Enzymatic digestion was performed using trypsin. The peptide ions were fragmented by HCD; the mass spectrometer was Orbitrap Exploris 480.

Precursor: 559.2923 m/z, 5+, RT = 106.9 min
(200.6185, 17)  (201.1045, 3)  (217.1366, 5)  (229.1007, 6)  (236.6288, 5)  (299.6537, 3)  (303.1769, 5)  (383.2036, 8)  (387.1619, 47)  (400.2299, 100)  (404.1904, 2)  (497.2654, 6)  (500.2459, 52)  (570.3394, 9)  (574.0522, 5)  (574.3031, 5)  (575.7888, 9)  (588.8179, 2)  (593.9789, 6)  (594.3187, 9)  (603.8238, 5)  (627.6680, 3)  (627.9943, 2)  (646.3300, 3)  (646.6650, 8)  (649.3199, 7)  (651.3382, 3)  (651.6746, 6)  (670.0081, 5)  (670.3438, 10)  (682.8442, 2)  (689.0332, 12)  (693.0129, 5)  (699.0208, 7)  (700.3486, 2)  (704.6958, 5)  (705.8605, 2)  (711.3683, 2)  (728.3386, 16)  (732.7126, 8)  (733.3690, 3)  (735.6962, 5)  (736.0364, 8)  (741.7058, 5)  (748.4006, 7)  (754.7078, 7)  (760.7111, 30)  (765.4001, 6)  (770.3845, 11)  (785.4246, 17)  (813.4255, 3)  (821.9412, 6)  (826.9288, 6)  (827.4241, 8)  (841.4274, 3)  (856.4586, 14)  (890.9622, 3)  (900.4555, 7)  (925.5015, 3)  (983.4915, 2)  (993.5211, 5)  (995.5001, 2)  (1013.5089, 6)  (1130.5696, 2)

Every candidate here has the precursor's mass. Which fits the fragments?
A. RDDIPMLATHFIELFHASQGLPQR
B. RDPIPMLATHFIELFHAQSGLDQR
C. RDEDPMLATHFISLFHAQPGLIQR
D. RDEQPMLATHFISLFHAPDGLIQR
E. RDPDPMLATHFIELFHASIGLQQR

Best fit: A
b and y ion matches: 31 for A, 2 for B, 1 for C, 1 for D and 1 for E.

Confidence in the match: high, 99%
Assignments:
mz,ion
200.6185,y3++
201.1045,internal-PM-CO
229.1007,internal-PM
303.1769,y2
383.2036,y3-NH3
387.1619,b3
400.2299,y3
497.2654,y9++
500.2459,b4
570.3394,y5
575.7888,b10++
593.9789,y15+++
594.3187,y15+++ isotope
627.6680,y16+++
646.3300,b16+++
649.3199,b11++
651.3382,y17+++
651.6746,y17+++ isotope
670.0081,b17+++
670.3438,b17+++ isotope
689.0332,y18+++
699.0208,b18+++
700.3486,a6
705.8605,b12++
728.3386,b6
732.7126,y19+++
741.7058,b19+++
748.4006,y13++
760.7111,b20+++
770.3845,b13++
785.4246,y7
813.4255,y14-NH3++
821.9412,y14++
826.9288,b14++
827.4241,b14++ isotope
841.4274,b7
856.4586,y8
900.4555,b15++
993.5211,y9
995.5001,b9-H2O
1013.5089,b9